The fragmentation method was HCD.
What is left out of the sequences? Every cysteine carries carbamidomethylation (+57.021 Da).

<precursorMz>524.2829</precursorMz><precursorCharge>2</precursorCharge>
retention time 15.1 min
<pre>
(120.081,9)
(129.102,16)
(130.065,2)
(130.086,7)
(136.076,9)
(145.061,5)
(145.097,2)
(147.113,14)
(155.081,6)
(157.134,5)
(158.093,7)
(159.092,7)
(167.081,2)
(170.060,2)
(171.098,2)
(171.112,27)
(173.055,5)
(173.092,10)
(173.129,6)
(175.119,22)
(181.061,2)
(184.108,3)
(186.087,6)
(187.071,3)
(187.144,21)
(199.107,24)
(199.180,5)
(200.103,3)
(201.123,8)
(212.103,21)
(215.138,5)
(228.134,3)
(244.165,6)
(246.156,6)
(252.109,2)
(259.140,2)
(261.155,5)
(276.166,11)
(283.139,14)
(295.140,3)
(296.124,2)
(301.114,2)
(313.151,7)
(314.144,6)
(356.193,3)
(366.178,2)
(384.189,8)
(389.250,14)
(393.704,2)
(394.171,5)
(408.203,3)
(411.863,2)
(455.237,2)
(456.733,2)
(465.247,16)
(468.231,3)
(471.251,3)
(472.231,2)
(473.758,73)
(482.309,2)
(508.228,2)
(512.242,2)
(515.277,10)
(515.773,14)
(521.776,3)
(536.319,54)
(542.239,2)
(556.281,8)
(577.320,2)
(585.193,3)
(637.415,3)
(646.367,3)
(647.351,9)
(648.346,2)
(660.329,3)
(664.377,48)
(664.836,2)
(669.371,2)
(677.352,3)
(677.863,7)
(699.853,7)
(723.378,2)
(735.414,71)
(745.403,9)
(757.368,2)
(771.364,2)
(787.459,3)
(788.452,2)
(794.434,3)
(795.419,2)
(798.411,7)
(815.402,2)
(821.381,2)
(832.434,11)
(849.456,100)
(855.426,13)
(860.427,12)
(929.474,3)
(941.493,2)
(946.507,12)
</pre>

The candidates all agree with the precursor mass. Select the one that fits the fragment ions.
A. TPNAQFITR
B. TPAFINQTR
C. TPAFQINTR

TPNAQFITR, candidate A. Matched b and y ions per candidate: 13 for A, 6 for B and 6 for C.

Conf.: 0.99
Annotated peaks:
120.081  imm. F
158.093  y1-NH3
171.112  a2
175.119  y1
184.108  int. PN-CO
186.087  int. NA
187.144  int. IT-CO
199.107  b2
200.103  int. AQ
212.103  int. PN
215.138  int. IT
259.140  y2-NH3
276.166  y2
283.139  int. PNA
295.140  b3-H2O
296.124  b3-NH3
313.151  b3
314.144  int. NAQ
356.193  a4
366.178  b4-H2O
384.189  b4
389.250  y3
465.247  y8-NH3 2+
473.758  y8 2+
512.242  b5
515.277  p-H2O 2+
515.773  p-NH3 2+
536.319  y4
646.367  y5-H2O
647.351  y5-NH3
664.377  y5
735.414  y6
832.434  y7-NH3
849.456  y7
929.474  y8-NH3
946.507  y8